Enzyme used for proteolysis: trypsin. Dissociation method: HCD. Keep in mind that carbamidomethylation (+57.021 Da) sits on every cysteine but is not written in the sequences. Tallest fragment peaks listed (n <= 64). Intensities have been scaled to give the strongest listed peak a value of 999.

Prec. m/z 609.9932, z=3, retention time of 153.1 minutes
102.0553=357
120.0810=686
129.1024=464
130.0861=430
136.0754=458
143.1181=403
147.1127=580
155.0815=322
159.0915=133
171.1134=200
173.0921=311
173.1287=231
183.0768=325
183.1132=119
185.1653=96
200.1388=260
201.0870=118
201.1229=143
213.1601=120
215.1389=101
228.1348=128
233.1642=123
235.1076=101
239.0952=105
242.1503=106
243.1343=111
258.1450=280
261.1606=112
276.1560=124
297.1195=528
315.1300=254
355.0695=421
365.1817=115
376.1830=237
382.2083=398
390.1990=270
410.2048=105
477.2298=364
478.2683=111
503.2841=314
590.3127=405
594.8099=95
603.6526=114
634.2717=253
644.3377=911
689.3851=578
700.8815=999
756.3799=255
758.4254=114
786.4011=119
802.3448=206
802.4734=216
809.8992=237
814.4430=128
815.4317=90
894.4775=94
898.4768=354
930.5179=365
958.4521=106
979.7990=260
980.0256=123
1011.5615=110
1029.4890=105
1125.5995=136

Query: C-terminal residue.
It is lysine (K).

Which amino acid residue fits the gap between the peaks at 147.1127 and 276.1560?
Taking the difference yields 129.0433, in agreement with glutamate (E), residue mass 129.0426.

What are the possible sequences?
EANIIVDRWLDINEK (almost certain, 99%)

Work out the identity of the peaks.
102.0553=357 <a1>
120.0810=686 <n/a>
129.1024=464 <y1-H2O>
130.0861=430 <y1-NH3>
136.0754=458 <n/a>
143.1181=403 <n/a>
147.1127=580 <y1>
155.0815=322 <n/a>
159.0915=133 <immonium W>
171.1134=200 <n/a>
173.0921=311 <a2>
173.1287=231 <n/a>
183.0768=325 <b2-H2O>
183.1132=119 <n/a>
185.1653=96 <n/a>
200.1388=260 <n/a>
201.0870=118 <b2>
201.1229=143 <n/a>
213.1601=120 <n/a>
215.1389=101 <n/a>
228.1348=128 <n/a>
233.1642=123 <n/a>
235.1076=101 <n/a>
239.0952=105 <n/a>
242.1503=106 <n/a>
243.1343=111 <n/a>
258.1450=280 <y2-H2O>
261.1606=112 <n/a>
276.1560=124 <y2>
297.1195=528 <b3-H2O>
315.1300=254 <b3>
355.0695=421 <n/a>
365.1817=115 <n/a>
376.1830=237 <n/a>
382.2083=398 <n/a>
390.1990=270 <y3>
410.2048=105 <b4-H2O>
477.2298=364 <n/a>
478.2683=111 <n/a>
503.2841=314 <y4>
590.3127=405 <n/a>
594.8099=95 <y9²⁺>
603.6526=114 <n/a>
634.2717=253 <n/a>
644.3377=911 <y10²⁺>
689.3851=578 <n/a>
700.8815=999 <y11²⁺>
756.3799=255 <n/a>
758.4254=114 <n/a>
786.4011=119 <n/a>
802.3448=206 <n/a>
802.4734=216 <n/a>
809.8992=237 <n/a>
814.4430=128 <y13²⁺>
815.4317=90 <n/a>
894.4775=94 <b8-NH3>
898.4768=354 <n/a>
930.5179=365 <n/a>
958.4521=106 <n/a>
979.7990=260 <n/a>
980.0256=123 <n/a>
1011.5615=110 <n/a>
1029.4890=105 <n/a>
1125.5995=136 <n/a>

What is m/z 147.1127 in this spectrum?
The peak at m/z 147.1127 is assigned to y1, which represents the last residue (K), charge 1+.